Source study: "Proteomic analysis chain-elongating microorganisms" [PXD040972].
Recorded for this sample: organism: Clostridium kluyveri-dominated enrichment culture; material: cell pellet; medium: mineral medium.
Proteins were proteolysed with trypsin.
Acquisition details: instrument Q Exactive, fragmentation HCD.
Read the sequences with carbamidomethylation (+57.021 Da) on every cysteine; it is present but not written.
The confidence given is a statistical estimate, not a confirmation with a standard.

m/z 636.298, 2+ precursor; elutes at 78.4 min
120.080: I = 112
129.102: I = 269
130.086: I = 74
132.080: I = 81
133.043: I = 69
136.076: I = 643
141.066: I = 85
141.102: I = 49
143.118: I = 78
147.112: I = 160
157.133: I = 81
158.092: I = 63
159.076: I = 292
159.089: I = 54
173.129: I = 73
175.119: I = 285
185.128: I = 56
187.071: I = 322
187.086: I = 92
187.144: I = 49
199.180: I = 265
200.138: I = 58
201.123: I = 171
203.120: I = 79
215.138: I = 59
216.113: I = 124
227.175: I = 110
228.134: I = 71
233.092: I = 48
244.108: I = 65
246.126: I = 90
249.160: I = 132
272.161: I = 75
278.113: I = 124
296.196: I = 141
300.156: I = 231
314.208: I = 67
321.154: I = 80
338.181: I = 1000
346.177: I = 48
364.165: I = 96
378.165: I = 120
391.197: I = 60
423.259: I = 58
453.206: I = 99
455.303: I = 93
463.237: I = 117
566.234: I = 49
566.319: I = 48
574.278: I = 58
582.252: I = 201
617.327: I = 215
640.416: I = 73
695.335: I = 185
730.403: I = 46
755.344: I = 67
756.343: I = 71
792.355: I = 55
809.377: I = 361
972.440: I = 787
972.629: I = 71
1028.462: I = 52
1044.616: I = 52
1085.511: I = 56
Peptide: DAIYNIEDYR - high, 99%
Mods: none
Chemical formula: C56H82N14O20
Calculated monoisotopic mass: 1270.5830 Da
Matched intensity: 56%
Cleavages seen: 8 of 9
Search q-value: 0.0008
Identified fragments: y2 338.181 | y7 972.440 | Y immonium 136.076 | y6 809.377 | b2 187.071 | a2 159.076 | y1 175.119 | b3 300.156 | y4 582.252 | y5 695.335 | internal YN 278.113 | y3 453.206 | internal AI-CO 157.133 | y2-NH3 321.154 | a3 272.161 | internal NI 228.134 | y1-NH3 158.092 | internal IYN 391.197 | internal NI-CO 200.138 | internal AI 185.128 | y6-NH3 792.355